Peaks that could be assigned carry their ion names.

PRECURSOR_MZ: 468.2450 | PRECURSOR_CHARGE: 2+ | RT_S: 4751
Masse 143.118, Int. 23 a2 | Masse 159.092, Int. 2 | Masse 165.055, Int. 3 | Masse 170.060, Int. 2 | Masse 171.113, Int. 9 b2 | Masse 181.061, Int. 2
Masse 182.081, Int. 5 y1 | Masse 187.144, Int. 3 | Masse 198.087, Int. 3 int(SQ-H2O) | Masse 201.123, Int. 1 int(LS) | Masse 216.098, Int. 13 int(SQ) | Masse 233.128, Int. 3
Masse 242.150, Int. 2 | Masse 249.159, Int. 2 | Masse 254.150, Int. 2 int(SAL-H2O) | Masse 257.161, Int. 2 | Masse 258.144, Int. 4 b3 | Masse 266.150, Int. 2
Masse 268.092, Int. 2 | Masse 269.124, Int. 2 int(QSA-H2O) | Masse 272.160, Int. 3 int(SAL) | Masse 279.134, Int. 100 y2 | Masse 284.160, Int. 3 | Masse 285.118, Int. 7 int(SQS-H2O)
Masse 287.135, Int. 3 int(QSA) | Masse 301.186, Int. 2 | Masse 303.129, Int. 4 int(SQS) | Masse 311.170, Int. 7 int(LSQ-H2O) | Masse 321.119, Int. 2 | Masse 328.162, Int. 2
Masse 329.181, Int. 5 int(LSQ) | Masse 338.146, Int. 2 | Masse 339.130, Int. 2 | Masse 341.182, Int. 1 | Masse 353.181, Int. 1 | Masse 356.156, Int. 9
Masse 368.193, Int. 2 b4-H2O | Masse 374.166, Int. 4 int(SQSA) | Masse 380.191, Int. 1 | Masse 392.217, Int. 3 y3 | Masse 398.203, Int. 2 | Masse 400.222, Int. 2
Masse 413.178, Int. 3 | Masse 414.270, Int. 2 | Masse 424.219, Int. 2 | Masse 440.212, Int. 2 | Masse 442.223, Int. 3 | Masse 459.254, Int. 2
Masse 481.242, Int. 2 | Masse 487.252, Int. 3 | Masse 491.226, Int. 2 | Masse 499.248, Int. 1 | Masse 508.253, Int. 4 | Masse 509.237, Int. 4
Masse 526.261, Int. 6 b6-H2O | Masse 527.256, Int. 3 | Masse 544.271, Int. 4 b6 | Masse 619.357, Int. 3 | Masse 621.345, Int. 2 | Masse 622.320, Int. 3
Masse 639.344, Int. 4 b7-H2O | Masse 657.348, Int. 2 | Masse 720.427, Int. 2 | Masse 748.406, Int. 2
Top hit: GLSQSALPY (high)
Modifications: none
Monoisotopic mass: 934.4760 Da
Precursor error: -0.6 ppm
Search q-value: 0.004
Observed mass: 934.475 Da
Residues the ladder does not order: G1-L2, Q4-A6

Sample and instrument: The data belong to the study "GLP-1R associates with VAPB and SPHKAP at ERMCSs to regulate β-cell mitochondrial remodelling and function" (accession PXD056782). Sample source (organism): Rattus norvegicus. The sample: material: beta cell line (insulinoma cells); extract: anti-FLAG co-immunoprecipitate, on-bead tryptic digest. The proteins were cleaved with trypsin. The fragmentation method was HCD, and the measurements were made on Q Exactive.